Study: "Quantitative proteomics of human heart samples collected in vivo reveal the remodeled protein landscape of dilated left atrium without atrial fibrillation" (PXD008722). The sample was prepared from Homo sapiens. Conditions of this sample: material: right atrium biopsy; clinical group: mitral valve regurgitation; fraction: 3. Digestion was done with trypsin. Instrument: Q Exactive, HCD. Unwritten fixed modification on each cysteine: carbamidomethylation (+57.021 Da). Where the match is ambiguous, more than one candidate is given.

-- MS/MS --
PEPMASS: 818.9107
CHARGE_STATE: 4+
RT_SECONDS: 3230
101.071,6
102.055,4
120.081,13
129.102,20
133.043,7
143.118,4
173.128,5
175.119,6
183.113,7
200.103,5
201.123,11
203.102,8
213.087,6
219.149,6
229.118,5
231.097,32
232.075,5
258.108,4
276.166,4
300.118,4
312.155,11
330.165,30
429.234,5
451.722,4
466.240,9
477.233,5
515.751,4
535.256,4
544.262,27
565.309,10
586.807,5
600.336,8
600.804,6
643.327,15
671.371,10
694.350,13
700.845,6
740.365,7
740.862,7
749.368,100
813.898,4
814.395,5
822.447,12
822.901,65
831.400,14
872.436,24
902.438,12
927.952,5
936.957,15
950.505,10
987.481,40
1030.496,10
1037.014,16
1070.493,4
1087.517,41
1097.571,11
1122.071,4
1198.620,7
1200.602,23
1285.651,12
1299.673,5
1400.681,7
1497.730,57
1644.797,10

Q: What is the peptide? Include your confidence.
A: KLTAGEACAQGLVTEVFPDSTFQKEVW(kyn)TR [90%]

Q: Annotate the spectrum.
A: y(12)++ at 749.368; y(13)++ at 822.901; y(12)+ at 1497.730; b(11)+ at 1087.517; y(16)++ at 987.481; int(TE) at 231.097; int(VTE) at 330.165; b(11)++ at 544.262; y(14)++ at 872.436; b(12)+ at 1200.602; y(17)++ at 1037.014; y(10)++ at 643.327; y(15)++ at 936.957; b(8)+ at 831.400; y(5)+ at 694.350; Imm-F at 120.081; b(9)+ at 902.438; y(6)+ at 822.447; y(10)+ at 1285.651; int(VT) at 201.123; int(VTE-H2O) at 312.155; y(8)+ at 1097.571; b(10)+ at 1030.496; y(7)+ at 950.505; y(4)+ at 565.309; b(7)+ at 671.371; y(13)+ at 1644.797; y(3)+ at 466.240; b(6)+ at 600.336; int(TE-CO) at 203.102; y(11)+ at 1400.681; int(VT-H2O) at 183.113; Imm-C(cam) at 133.043; y(12)-NH3++ at 740.862; y(12)-H2O++ at 740.365; y(9)+ at 1198.620; b(12)++ at 600.804; y(11)++ at 700.845; Imm-Q at 101.071; int(PD) at 213.087; y(1)+ at 175.119; y(13)-H2O++ 13C at 814.395; b(13)+ at 1299.673; int(TEVF) at 477.233; int(EV) at 229.118; int(VTEV) at 429.234; int(VT-CO) at 173.128; int(AQ) at 200.103; y(15)-H2O++ at 927.952; int(AC) at 232.075; b(11)-NH3+ at 1070.493; y(13)-H2O++ at 813.898; b(9)++ at 451.722; y(19)++ at 1122.071; b(10)++ at 515.751; b(11)-H2O++ at 535.256; y(2)+ at 276.166; Imm-E at 102.055; int(AGE) at 258.108; int(PDS) at 300.118

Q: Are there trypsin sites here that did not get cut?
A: The enzyme failed to cut after K1 and K24, giving a count of 2.

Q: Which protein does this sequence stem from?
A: Enoyl-CoA delta isomerase 2 (ECI2, O75521), residues 305 to 333.

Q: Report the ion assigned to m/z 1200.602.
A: m/z 1200.602 is identified as b(12)+, representing the first 12 residues (KLTAGEACAQGL), charge 1+.

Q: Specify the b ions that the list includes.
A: b6, b7, b8, b9, b10, b11, b12 and b13.